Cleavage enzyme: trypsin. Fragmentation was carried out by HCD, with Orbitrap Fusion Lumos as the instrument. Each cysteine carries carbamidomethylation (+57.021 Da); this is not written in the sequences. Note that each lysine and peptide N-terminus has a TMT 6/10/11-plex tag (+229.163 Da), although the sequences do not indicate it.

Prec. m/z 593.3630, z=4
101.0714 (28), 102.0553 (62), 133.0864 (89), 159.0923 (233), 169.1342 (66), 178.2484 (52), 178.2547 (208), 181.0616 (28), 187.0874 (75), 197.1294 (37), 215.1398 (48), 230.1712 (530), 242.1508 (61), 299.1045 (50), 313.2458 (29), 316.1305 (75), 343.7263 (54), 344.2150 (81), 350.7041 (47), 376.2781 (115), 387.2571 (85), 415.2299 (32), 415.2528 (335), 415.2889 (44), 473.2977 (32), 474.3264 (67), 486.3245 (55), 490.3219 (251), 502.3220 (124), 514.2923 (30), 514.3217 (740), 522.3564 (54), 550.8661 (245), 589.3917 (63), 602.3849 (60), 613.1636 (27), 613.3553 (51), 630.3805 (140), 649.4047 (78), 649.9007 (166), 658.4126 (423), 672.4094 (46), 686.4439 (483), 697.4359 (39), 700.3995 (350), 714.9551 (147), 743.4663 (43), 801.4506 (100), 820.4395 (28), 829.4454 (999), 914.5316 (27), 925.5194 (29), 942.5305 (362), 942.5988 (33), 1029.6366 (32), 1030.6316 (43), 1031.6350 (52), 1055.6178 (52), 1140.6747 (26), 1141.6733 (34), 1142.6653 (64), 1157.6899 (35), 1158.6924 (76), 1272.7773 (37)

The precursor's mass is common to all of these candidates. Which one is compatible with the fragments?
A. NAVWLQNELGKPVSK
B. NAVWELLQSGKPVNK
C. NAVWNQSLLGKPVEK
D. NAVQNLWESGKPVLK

Best fit: B

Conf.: 99%
Fragment assignments: 829.4454 b5, 514.3217 b3, 230.1712 whole tag, 686.4439 y4, 658.4126 y8^2, 942.5305 b6, 700.3995 b4, 415.2528 b2, 490.3219 y2, 550.8661 y6^2, 159.0923 imm(W), 649.9007 y8-NH3^2, 714.9551 y9^2, 630.3805 internal-QSGK, 502.3220 internal-SGK, 376.2781 y1, 801.4506 a5, 387.2571 a2, 344.2150 b1, 649.4047 y8-H2O^2, 316.1305 internal-WE, 169.1342 internal-PV-CO, 589.3917 y3, 102.0553 imm(E), 242.1508 internal-LQ, 486.3245 a3, 343.7263 y4^2, 522.3564 y5^2, 1055.6178 b7, 672.4094 a4, 415.2889 internal-GK, 197.1294 internal-PV, 473.2977 y2-NH3, 101.0714 imm(Q), 914.5316 a6